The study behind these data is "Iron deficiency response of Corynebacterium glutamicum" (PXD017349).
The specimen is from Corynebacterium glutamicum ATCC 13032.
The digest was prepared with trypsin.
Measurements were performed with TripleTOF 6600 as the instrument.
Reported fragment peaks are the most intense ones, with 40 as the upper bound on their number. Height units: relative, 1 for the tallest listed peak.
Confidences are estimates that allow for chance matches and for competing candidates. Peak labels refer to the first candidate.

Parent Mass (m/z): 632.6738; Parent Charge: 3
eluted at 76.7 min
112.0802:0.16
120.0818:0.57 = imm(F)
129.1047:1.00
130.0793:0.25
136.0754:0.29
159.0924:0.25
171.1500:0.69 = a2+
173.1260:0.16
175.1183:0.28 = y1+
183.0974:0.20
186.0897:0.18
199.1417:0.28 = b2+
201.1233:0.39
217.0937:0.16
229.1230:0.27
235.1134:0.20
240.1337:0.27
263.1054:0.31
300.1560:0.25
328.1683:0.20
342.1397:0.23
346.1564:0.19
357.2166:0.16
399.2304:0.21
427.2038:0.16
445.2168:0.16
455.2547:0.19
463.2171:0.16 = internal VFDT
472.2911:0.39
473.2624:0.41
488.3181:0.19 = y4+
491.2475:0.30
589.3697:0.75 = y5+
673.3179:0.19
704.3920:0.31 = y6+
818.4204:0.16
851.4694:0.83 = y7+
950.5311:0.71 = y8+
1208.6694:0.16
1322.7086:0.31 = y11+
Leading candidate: VVEVFDEKVFDTVITR (confidence 0.99)
Modifications: none | Molecular formula: C87H138N20O27 | Error: -2.3 ppm | Protein: ATPases involved in chromosome partitioning (Cgl1421, Q8NQL3) | Protein positions: 206-221 | Species: Corynebacterium glutamicum | Neutral mass: 1895.000 Da | Order not fixed by the main ion series: E3-F5, D6-K8, V13-T15